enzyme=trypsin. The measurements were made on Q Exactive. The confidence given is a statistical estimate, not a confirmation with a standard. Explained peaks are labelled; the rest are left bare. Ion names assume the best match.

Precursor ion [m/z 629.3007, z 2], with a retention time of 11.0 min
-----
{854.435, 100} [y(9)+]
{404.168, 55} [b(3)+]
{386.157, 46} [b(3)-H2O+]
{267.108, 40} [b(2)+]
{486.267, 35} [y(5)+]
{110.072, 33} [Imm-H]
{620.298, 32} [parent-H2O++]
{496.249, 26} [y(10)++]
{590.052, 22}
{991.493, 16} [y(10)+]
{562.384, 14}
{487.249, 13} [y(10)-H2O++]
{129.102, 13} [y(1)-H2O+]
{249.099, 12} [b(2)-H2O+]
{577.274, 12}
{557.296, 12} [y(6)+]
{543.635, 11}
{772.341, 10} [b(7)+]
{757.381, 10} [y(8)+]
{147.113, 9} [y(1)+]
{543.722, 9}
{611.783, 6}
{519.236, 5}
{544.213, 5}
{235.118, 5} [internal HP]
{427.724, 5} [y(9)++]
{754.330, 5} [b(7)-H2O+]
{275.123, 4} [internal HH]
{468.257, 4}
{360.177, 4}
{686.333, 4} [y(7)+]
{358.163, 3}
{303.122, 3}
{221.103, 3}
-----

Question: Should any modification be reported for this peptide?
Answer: Negative.

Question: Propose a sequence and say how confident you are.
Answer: EHHPAEAPGGQK - 0.99

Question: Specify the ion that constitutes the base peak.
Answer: What appears at m/z 854.435 is y(9)+, namely the last 9 residues (PAEAPGGQK), charge 1+.

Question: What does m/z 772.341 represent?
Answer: The ion at m/z 772.341 is b(7)+, corresponding to the first 7 residues (EHHPAEA), charge 1+.